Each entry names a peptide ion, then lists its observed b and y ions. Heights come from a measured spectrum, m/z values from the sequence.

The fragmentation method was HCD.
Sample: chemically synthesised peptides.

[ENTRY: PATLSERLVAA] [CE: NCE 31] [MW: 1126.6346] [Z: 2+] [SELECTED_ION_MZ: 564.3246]
959.552 (999) = y9
745.420 (609) = y7
169.097 (569) = b2
1030.589 (500) = y10
270.145 (420) = b3
858.504 (360) = y8
434.748 (310) = b8++
484.282 (200) = b9++
161.092 (140) = y2
658.388 (140) = y6
868.489 (120) = b8
378.206 (110) = b7++
519.801 (110) = b10++
967.557 (110) = b9
529.346 (70) = y5
383.229 (60) = b4
755.405 (50) = b7
1038.594 (30) = b10

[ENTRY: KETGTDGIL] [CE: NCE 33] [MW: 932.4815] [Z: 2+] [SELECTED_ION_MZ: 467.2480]
132.102 (999) = y1
689.310 (739) = b7
802.394 (360) = b8
517.262 (170) = b5
632.289 (120) = b6
258.145 (80) = b2
359.193 (60) = b3
416.214 (60) = b4
245.186 (50) = y2
316.648 (40) = b6++
345.159 (10) = b7++

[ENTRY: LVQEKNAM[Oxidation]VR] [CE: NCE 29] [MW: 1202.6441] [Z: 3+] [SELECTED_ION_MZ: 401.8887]
606.303 (999) = y5
545.787 (676) = y9++
492.260 (617) = y4
734.398 (558) = y6
213.160 (441) = b2
863.440 (441) = y7
175.119 (353) = y1
367.703 (353) = y6++
496.253 (353) = y8++
274.187 (264) = y2
421.223 (264) = y3
432.224 (176) = y7++
515.273 (29) = b9++

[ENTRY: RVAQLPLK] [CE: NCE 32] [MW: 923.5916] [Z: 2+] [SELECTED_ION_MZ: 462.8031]
568.357 (999) = b5
455.272 (480) = b4
147.113 (420) = y1
357.250 (360) = y3
778.493 (230) = b7
284.682 (130) = b5++
228.140 (100) = b4++
260.197 (80) = y2
333.208 (70) = b6++
327.214 (30) = b3
470.334 (30) = y4
665.409 (20) = b6
669.429 (20) = y6
768.498 (20) = y7

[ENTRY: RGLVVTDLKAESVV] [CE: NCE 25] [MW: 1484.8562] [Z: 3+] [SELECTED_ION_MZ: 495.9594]
118.086 (999) = y1
635.362 (669) = b12++
684.896 (529) = b13++
854.509 (390) = b8
525.351 (380) = b5
426.282 (310) = b4
591.846 (280) = b11++
741.425 (230) = b7
527.324 (90) = b10++
217.155 (60) = y2
632.361 (60) = y6
860.472 (50) = y8
982.604 (50) = b9
313.703 (30) = b6++
327.214 (30) = b3
961.520 (30) = y9
427.758 (20) = b8++
491.806 (20) = b9++
1053.641 (10) = b10
1182.684 (10) = b11

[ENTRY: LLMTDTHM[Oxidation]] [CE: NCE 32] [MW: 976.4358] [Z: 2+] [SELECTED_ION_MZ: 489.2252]
751.275 (999) = y6
227.175 (549) = b2
620.234 (549) = y5
404.160 (370) = y3
303.112 (350) = y2
864.359 (200) = y7
519.187 (150) = y4
166.053 (60) = y1

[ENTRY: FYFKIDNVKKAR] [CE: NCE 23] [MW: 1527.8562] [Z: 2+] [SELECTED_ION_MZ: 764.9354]
609.870 (999) = y10++
943.568 (529) = y8
830.484 (470) = y7
311.139 (320) = b2
715.457 (320) = y6
536.335 (280) = y9++
1071.663 (220) = y9
814.413 (190) = b6
1218.732 (180) = y10
691.401 (170) = y11++
699.386 (160) = b5
458.207 (150) = b3
374.251 (130) = y3
175.119 (120) = y1
586.302 (120) = b4
246.156 (110) = y2
502.346 (80) = y4
1354.752 (80) = b11
1027.525 (60) = b8

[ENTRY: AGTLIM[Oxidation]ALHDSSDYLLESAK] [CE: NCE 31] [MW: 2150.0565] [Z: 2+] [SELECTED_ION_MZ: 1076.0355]
1364.633 (999) = y12
305.182 (723) = y3
1227.574 (534) = y11
664.811 (517) = b13++
434.225 (500) = y4
823.456 (448) = y7
343.198 (431) = b4
547.309 (431) = y5
1112.547 (310) = y10
746.343 (276) = b14++
1477.717 (276) = y13
147.113 (190) = y1
904.940 (172) = y16++
1328.615 (155) = b13
848.398 (138) = y15++
230.114 (121) = b3
1604.762 (121) = b15
218.150 (103) = y2
674.354 (103) = b7
456.282 (86) = b5

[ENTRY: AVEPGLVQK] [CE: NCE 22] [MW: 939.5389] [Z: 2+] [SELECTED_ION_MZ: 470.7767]
641.398 (999) = y6
171.113 (619) = b2
770.441 (420) = y7
300.155 (230) = b3
321.203 (100) = y6++
374.240 (100) = y3
385.724 (100) = y7++
275.171 (60) = y2
544.345 (50) = y5
147.113 (30) = y1
435.258 (20) = y8++

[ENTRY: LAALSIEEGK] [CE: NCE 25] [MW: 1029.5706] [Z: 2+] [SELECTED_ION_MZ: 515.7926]
185.128 (999) = b2
846.457 (919) = y8
662.336 (739) = y6
256.166 (619) = b3
775.420 (340) = y7
917.494 (240) = y9
575.304 (150) = y5
369.250 (120) = b4
462.219 (100) = y4
423.732 (70) = y8++
204.134 (60) = y2
333.177 (60) = y3
388.213 (30) = y7++
456.282 (30) = b5
459.251 (30) = y9++